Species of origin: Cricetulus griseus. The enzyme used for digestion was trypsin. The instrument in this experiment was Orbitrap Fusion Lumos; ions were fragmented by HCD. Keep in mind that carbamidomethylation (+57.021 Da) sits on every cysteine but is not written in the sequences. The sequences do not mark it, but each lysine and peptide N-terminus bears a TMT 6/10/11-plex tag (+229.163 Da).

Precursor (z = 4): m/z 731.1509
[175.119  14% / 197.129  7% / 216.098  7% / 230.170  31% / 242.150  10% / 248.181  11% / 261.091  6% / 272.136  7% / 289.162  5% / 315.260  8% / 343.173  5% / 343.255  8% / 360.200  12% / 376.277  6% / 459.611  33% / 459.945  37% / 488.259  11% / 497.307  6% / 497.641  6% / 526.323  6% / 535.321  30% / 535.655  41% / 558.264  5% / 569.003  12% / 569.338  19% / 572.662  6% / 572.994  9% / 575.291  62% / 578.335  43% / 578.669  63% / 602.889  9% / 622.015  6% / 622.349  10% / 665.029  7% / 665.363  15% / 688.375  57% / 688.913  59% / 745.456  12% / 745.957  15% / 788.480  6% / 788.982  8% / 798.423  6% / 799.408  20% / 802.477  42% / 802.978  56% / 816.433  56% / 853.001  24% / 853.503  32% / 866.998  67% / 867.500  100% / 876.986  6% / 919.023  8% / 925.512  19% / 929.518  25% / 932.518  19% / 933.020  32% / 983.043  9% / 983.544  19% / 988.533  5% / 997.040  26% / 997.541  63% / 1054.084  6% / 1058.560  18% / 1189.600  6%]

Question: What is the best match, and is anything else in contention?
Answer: KKMEGDLNEMEIQLSQANR (99%)

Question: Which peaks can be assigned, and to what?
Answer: 175.119 y1; 216.098 int(SQ); 230.170 whole tag; 242.150 int(IQ); 261.091 int(ME); 272.136 y2-NH3; 289.162 y2; 343.173 y3-NH3; 360.200 y3; 459.611 b6+++; 459.945 b6+++ 13C; 488.259 y4; 497.307 b7+++; 497.641 b7+++ 13C; 535.321 b8+++; 535.655 b8+++ 13C; 558.264 y5-NH3; 575.291 y5; 578.335 b9+++; 578.669 b9+++ 13C; 602.889 b4++; 622.015 b10+++; 622.349 b10+++ 13C; 665.029 b11+++; 665.363 b11+++ 13C; 688.375 y6; 688.913 b6++; 745.456 b7++; 745.957 b7++ 13C; 798.423 y7-H2O; 799.408 y7-NH3; 802.477 b8++; 802.978 b8++ 13C; 816.433 y7; 866.998 b9++; 867.500 b9++ 13C; 929.518 y8; 932.518 b10++; 933.020 b10++ 13C; 988.533 b11-NH3++; 997.040 b11++; 1058.560 y9; 1189.600 y10

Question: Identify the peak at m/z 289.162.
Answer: What appears at m/z 289.162 is y2, namely the last 2 residues (NR), charge 1+.